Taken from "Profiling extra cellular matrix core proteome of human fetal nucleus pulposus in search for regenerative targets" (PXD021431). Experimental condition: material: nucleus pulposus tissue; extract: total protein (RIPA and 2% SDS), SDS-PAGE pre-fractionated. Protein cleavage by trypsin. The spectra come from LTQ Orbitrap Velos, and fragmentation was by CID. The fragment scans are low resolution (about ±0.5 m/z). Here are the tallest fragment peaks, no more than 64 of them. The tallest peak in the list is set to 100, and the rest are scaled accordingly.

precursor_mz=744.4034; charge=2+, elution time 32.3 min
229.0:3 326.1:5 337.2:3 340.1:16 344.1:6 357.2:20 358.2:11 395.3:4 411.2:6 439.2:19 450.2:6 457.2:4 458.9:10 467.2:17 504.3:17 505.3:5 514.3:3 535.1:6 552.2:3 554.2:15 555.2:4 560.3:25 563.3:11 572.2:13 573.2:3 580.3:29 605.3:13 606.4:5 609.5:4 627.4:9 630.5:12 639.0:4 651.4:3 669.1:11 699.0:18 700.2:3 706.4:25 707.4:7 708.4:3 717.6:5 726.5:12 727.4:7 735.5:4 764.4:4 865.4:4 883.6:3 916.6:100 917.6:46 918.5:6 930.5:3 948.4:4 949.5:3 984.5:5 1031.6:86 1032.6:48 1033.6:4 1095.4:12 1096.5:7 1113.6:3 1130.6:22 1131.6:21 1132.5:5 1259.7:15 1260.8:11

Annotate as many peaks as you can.
357.2 → y3 +PLK
504.3 → y4 +F
605.3 → y5 +T
706.4 → y6 +T
916.6 → y8 +PI
458.9 → y8^2
1031.6 → y9 +D
1130.6 → y10 +V
1259.7 → y11 +E
630.5 → y11^2
229.0 → b2 +EV
358.2 → b3 +E
457.2 → b4 +V
572.2 → b5 +D
883.6 → b8 +PIT
984.5 → b9 +T
340.1 → b3-18
439.2 → b4-18
554.2 → b5-18
651.4 → b6-18
764.4 → b7-18
865.4 → b8-18
735.5 → parent-18^2
505.3 → y4 iso1
573.2 → b5 iso1
606.4 → y5 iso1
707.4 → y6 iso1
917.6 → y8 iso1
1032.6 → y9 iso1
1260.8 → y11 iso1

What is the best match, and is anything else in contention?
EVEVDPITTFPLK
Certainty: 0.99
Next best: -

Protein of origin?
Collagen alpha-1(XIV) chain (COL14A1, Q05707), residues 579 to 591.

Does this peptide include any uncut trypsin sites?
None were missed.